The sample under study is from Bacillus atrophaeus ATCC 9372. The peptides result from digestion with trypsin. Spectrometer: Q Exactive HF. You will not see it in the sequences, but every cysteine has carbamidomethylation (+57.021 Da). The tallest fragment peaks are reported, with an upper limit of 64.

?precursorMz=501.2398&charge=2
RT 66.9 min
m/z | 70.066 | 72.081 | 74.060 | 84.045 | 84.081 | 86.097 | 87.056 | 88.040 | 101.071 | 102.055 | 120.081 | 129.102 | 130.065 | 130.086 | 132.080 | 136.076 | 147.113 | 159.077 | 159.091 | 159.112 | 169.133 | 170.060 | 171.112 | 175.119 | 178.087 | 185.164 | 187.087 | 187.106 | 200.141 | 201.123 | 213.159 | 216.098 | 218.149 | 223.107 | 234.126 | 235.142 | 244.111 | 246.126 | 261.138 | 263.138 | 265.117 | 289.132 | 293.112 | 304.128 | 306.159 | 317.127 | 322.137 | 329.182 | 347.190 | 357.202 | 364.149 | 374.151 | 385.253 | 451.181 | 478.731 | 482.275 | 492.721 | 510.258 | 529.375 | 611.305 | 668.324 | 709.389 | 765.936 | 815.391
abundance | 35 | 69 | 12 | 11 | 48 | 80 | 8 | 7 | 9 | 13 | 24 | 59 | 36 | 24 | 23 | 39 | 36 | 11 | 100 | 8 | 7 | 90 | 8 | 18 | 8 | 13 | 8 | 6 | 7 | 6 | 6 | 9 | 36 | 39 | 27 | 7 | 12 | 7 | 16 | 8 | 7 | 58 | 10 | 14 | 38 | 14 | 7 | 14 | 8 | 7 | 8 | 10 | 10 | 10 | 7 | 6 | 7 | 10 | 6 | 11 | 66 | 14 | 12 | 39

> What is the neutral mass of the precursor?
1000.465 Da. Working: subtract the proton mass 1.00728 from the m/z, then multiply by 2.

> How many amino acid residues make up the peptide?
Its length is 8 residues.

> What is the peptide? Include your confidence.
WFGTYEAK
Match confidence: near certain

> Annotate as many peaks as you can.
159.091 -> W immonium; 668.324 -> y6; 129.102 -> y1-H2O; 84.081 -> K-NH3 immonium; 815.391 -> y7; 136.076 -> Y immonium; 306.159 -> y5^2; 147.113 -> y1; 218.149 -> y2; 130.086 -> y1-NH3; 120.081 -> F immonium; 304.128 -> int(GTY-H2O); 329.182 -> y3-H2O; 102.055 -> E immonium; 74.060 -> T immonium; 84.045 -> E-H2O immonium; 611.305 -> y5; 451.181 -> int(GTYE); 510.258 -> y4; 364.149 -> int(YEA); 347.190 -> y3; 492.721 -> precursor-NH3^2; 322.137 -> int(GTY); 200.141 -> y2-H2O; 201.123 -> y2-NH3

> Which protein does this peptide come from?
MlpA (BATR1942_06160, A0ABM5LWN6), residues 203 to 210.

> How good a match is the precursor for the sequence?
Expected m/z 501.2400; deviation -0.4 ppm.

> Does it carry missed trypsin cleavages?
Missed sites: 0.

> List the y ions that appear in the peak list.
y1, y2, y3, y4, y5, y6 and y7.